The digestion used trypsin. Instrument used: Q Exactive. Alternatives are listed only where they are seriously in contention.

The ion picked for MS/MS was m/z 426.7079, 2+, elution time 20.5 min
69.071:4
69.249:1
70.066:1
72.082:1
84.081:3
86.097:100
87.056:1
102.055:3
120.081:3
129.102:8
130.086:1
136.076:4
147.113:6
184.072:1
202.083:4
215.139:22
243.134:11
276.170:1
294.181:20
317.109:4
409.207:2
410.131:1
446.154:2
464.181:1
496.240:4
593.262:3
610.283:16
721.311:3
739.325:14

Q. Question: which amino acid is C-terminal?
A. K = lysine.

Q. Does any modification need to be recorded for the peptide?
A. Nope.

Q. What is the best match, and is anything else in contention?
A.
#1 IENSDFK: high, 99%

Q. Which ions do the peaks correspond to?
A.
84.081 → imm K-NH3
86.097 → imm L/I
87.056 → imm N
102.055 → imm E
120.081 → imm F
129.102 → y(1)-H2O
130.086 → y(1)-NH3
147.113 → y(1)
184.072 → NS-H2O internal
202.083 → NS internal
215.139 → a(2)
243.134 → b(2)
276.170 → y(2)-H2O
294.181 → y(2)
317.109 → NSD internal
409.207 → y(3)
446.154 → ENSD internal
496.240 → y(4)
593.262 → y(5)-NH3
610.283 → y(5)
721.311 → y(6)-H2O
739.325 → y(6)

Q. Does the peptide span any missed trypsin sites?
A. None were missed.

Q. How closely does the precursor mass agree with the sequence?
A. Theoretical m/z 426.7085; mass error -1.5 ppm.